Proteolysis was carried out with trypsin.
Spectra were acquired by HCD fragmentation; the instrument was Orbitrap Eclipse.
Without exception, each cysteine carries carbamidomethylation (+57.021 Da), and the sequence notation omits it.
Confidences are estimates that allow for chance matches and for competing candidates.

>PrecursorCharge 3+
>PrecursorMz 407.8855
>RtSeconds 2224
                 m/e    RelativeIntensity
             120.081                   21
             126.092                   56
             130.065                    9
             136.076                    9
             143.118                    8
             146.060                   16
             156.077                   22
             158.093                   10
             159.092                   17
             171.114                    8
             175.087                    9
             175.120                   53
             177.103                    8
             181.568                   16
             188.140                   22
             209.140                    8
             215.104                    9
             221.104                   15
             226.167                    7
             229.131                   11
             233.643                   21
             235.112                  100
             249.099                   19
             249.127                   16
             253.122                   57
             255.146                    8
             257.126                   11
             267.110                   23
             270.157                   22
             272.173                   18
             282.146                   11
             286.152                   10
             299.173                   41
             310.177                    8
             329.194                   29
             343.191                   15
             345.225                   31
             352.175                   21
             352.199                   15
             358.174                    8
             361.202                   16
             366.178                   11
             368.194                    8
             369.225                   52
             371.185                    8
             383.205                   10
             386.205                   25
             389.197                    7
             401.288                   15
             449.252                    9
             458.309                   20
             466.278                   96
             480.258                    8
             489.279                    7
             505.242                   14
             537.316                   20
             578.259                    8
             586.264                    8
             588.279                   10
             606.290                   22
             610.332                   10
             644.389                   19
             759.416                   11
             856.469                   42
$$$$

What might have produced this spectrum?
1. VEHPDWLK[+42.0106]R (confidence 0.99)

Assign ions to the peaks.
126.09,imm K(ac)-NH3
143.12,imm K(ac)
158.09,y1-NH3
159.09,imm W
175.12,y1
345.23,y2
366.18,b3
458.31,y3
578.26,b5
644.39,y4
759.42,y5
856.47,y6

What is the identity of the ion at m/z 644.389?
That's y4 at m/z 644.389, in other words the last 4 residues (WLKR), charge 1+.

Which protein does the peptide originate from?
DNA polymerase epsilon catalytic subunit A (POL2, P21951), residues 1174 to 1182.